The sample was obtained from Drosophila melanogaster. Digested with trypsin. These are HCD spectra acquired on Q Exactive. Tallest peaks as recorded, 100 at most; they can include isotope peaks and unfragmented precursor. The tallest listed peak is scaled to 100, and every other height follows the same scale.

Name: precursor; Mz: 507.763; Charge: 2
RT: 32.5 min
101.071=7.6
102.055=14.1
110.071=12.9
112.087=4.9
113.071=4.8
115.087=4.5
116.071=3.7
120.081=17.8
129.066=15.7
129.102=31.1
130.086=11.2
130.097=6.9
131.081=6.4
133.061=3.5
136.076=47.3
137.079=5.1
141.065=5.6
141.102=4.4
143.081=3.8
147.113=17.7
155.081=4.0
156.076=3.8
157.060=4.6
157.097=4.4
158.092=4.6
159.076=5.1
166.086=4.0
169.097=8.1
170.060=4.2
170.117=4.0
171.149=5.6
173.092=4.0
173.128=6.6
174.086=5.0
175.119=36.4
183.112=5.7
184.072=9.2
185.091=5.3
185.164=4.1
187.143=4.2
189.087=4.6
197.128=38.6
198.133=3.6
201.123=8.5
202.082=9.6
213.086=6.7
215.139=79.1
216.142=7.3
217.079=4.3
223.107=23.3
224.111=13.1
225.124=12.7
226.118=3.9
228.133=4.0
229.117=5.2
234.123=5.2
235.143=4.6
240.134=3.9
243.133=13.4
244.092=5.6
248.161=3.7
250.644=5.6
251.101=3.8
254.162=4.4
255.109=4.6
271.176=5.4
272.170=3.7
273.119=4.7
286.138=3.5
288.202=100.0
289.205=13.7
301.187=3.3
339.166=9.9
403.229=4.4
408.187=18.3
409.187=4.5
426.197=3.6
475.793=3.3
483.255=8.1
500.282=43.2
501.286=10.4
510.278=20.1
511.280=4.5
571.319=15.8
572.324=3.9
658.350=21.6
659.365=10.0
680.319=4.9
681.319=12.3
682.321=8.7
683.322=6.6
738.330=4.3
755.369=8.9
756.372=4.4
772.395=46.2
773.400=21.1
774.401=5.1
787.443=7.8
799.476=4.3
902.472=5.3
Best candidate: EINSAPDLR 99%
Intensity explained: 54% | Cleavages seen: 7 of 8 | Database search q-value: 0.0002 | Source protein: RE19263p (Dmel\CG11396, Q9VPB6) | Protein positions: 357-365 | Observed mass: 1013.511 Da | Order not fixed by the main ion series: E1-I2
Interpreted peaks: 175.12 -> y1, 288.20 -> y2, 403.23 -> y3, 500.28 -> y4, 250.64 -> y4++, 571.32 -> y5, 658.35 -> y6, 772.40 -> y7, 243.13 -> b2, 158.09 -> y1-NH3, 271.18 -> y2-NH3, 483.26 -> y4-NH3, 755.37 -> y7-NH3, 225.12 -> b2-H2O, 339.17 -> b3-H2O, 426.20 -> b4-H2O, 102.06 -> a1, 215.14 -> a2, 131.08 -> int(SA-CO), 141.07 -> int(SA-H2O), 141.10 -> int(AP-CO), 159.08 -> int(SA), 169.10 -> int(AP), 174.09 -> int(NS-CO), 184.07 -> int(NS-H2O), 185.09 -> int(PD-CO), 201.12 -> int(DL-CO), 202.08 -> int(NS), 213.09 -> int(PD), 228.13 -> int(IN), 229.12 -> int(DL), 255.11 -> int(NSA-H2O), 273.12 -> int(NSA), 112.09 -> Imm-R-NH3, 216.14 -> a2 13C, 289.21 -> y2 13C, 501.29 -> y4 13C, 572.32 -> y5 13C, 756.37 -> y7-NH3 13C, 773.40 -> y7 13C, 774.40 -> y7 13C2